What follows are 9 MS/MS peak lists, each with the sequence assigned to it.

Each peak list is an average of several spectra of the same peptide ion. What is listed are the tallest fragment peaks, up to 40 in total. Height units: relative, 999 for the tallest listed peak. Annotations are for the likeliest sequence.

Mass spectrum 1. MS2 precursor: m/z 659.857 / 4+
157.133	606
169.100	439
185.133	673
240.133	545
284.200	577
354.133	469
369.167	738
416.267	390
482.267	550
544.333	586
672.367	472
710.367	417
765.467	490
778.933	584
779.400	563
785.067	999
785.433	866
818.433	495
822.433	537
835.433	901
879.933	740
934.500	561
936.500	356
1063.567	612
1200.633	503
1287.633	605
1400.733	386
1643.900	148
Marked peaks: 157.133 is a2, 169.100 is int(PA), 185.133 is b2, 240.133 is int(PAA), 284.200 is b3, 416.267 is y3, 482.267 is int(PAAEL), 544.333 is y4, 672.367 is y5, 765.467 is b8, 778.933 is y13^2, 785.067 is y21^3, 818.433 is y6-NH3, 822.433 is y14^2, 835.433 is y6, 879.933 is y15^2, 934.500 is y7, 936.500 is y16^2, 1063.567 is y8, 1200.633 is y9, 1287.633 is y10, 1400.733 is y11, 1643.900 is y14
Match: ALVPAAELLDSGVISHEVYQQLQR
Confidence in the match: 99%
Could also be: n/a
Modified residues: none; Molecular formula: C117H190N32O37; Bond coverage: 15 of 23; Species: Rattus norvegicus

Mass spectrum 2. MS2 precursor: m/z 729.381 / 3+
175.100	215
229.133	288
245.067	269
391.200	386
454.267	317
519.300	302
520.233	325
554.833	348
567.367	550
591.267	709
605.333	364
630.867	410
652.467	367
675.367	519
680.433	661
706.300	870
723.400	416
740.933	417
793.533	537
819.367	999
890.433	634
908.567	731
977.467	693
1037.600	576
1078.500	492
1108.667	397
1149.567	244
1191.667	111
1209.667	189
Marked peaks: 391.200 is y3, 454.267 is b4, 519.300 is b9^2, 520.233 is y4, 554.833 is b10^2, 567.367 is b5, 591.267 is y5, 605.333 is b11^2, 675.367 is b13-H2O^2, 680.433 is b6, 706.300 is y6, 723.400 is parent-H2O^3, 740.933 is b14^2, 793.533 is b7, 819.367 is y7, 890.433 is y8, 908.567 is b8, 977.467 is y9, 1037.600 is b9, 1078.500 is y10, 1108.667 is b10, 1149.567 is y11, 1191.667 is b11-H2O, 1209.667 is b11
Match: RPTVLILDEATSALDAESER
Confidence in the match: 99%
Could also be: n/a
Modified residues: none; Molecular formula: C92H156N26O35; Bond coverage: 14 of 19; Species: Rattus norvegicus

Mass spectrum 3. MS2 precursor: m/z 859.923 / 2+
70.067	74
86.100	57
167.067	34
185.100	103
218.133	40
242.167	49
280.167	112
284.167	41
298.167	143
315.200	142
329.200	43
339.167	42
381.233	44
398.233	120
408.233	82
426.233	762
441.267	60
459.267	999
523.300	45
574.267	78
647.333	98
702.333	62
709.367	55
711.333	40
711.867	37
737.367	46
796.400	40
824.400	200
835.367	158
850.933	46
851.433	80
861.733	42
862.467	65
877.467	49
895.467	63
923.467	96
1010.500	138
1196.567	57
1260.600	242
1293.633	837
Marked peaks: 70.067 is Imm-P, 86.100 is Imm-L/I, 185.100 is b2, 280.167 is b3-H2O, 298.167 is b3, 408.233 is b4-H2O, 426.233 is b4, 459.267 is y5, 523.300 is b5, 574.267 is y6, 647.333 is y12^2, 702.333 is y13-H2O^2, 709.367 is b6, 711.333 is y13^2, 737.367 is y7, 796.400 is b7, 824.400 is y8, 850.933 is parent-H2O^2, 851.433 is parent-NH3^2, 877.467 is b8-H2O, 895.467 is b8, 923.467 is y9, 1010.500 is y10, 1196.567 is y11, 1260.600 is b11, 1293.633 is y12
Match: PSLQPWSVSYDPGSAK
Confidence in the match: 99%
Could also be: n/a
Modified residues: none; Molecular formula: C78H115N19O25; Bond coverage: 10 of 15; Species: Rattus norvegicus

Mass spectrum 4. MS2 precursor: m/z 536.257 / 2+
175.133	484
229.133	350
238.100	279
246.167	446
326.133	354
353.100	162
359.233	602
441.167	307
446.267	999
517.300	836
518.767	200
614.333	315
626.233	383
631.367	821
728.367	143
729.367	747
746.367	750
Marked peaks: 229.133 is y2-NH3, 326.133 is b3, 359.233 is y3, 441.167 is b4, 446.267 is y4, 517.300 is y5, 614.333 is y6-NH3, 626.233 is b6, 631.367 is y6, 728.367 is y7-H2O, 729.367 is y7-NH3, 746.367 is y7
Match: Q[Gln->pyro-Glu]DVDNASLAR
Confidence in the match: 99%
Could also be: n/a
Modified residues: cyclisation to pyroglutamate on Q1; Molecular formula: C43H70N14O18; Bond coverage: 5 of 9; Species: Rattus norvegicus

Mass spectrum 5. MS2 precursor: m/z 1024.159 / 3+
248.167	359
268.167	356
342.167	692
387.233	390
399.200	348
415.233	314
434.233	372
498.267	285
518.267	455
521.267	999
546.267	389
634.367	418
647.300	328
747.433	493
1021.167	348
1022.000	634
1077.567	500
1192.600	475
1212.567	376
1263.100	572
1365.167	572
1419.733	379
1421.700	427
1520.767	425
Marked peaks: 248.167 is y2, 268.167 is int(PLG), 399.200 is b4, 415.233 is int(PLGF), 434.233 is y3, 521.267 is y4, 546.267 is b5, 634.367 is y5, 647.300 is b6, 747.433 is y6, 1022.000 is y17^2, 1077.567 is y9, 1192.600 is y10, 1212.567 is y20^2, 1263.100 is y21^2, 1365.167 is y23^2, 1419.733 is y12, 1421.700 is y24^2, 1520.767 is y13
Match: MPLGFTFSFPC[Carbamidomethyl]HQTNLDC[Carbamidomethyl]GILISWTK
Confidence in the match: 99%
Could also be: n/a
Modified residues: carbamidomethylation on C11 and carbamidomethylation on C18; Molecular formula: C140H208N34O38S3; Bond coverage: 15 of 25; Species: Rattus norvegicus

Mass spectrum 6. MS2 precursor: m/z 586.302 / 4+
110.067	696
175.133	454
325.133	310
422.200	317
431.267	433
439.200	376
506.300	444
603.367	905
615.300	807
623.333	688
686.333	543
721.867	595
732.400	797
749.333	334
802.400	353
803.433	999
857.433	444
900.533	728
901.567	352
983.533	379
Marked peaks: 110.067 is a1, 431.267 is y4, 439.200 is b4, 603.367 is y6, 615.300 is b12^2, 623.333 is b6, 686.333 is b14^2, 721.867 is b15^2, 732.400 is y7, 803.433 is y8, 857.433 is b8
Match: HSDVALPHTEAAAAAPAEATAGKR
Confidence in the match: 90%
Could also be: n/a
Modified residues: none; Molecular formula: C99H160N32O34; Bond coverage: 10 of 23; Species: Rattus norvegicus

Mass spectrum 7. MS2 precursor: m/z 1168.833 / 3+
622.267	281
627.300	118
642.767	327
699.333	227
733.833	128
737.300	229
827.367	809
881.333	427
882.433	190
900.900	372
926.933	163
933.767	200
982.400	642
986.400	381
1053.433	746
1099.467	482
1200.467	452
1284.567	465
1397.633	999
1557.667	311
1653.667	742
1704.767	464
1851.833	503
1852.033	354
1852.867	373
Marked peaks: 622.267 is y5, 642.767 is b12^2, 699.333 is b13^2, 737.300 is y6, 827.367 is y16^2, 881.333 is y8, 900.900 is y17^2, 982.400 is y9, 986.400 is b9, 1053.433 is y10, 1099.467 is b10, 1200.467 is y11, 1284.567 is b12, 1397.633 is b13, 1557.667 is b14, 1653.667 is y16, 1704.767 is b15, 1851.833 is b16, 1852.867 is b16+i
Match: Q[Gln->pyro-Glu]TFTGHESDINAIC[Carbamidomethyl]FFPNGNAFATGSDDATC[Carbamidomethyl]R
Confidence in the match: 90%
Could also be: n/a
Modified residues: cyclisation to pyroglutamate on Q1, carbamidomethylation on C14 and carbamidomethylation on C31; Molecular formula: C149H214N42O53S2; Bond coverage: 13 of 31; Species: Rattus norvegicus

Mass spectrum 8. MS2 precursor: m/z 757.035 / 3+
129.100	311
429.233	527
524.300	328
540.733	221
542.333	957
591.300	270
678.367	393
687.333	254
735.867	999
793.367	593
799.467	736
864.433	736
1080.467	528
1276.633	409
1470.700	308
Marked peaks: 129.100 is y1-H2O, 429.233 is b4, 524.300 is b5-H2O, 540.733 is y10^2, 542.333 is b5, 591.300 is y5, 687.333 is y13^2, 735.867 is y14^2, 793.367 is y7, 1080.467 is y10, 1276.633 is b12, 1470.700 is y14
Match: LSVEIPC[Carbamidomethyl]PPPVSEADSSIDEK
Confidence in the match: 90%
Could also be: n/a
Modified residues: carbamidomethylation on C7; Molecular formula: C97H157N23O37S; Bond coverage: 8 of 20; Species: Rattus norvegicus

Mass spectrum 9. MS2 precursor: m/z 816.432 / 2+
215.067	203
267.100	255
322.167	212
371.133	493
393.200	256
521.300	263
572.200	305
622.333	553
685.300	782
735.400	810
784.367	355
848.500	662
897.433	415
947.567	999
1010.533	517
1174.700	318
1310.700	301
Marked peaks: 371.133 is b3, 622.333 is y5, 685.300 is b6, 735.400 is y6, 784.367 is b7, 848.500 is y7, 897.433 is b8, 947.567 is y8, 1010.533 is b9, 1174.700 is y10, 1310.700 is b12
Match: C[Pyro-carbamidomethyl]VQSNIVLLTQAFR
Confidence in the match: 99%
Could also be: n/a
Modified residues: cyclised carbamidomethylation on C1; Bond coverage: 7 of 13; Species: Rattus norvegicus

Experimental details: Derived from Rattus norvegicus. MS/MS fragmentation: CID.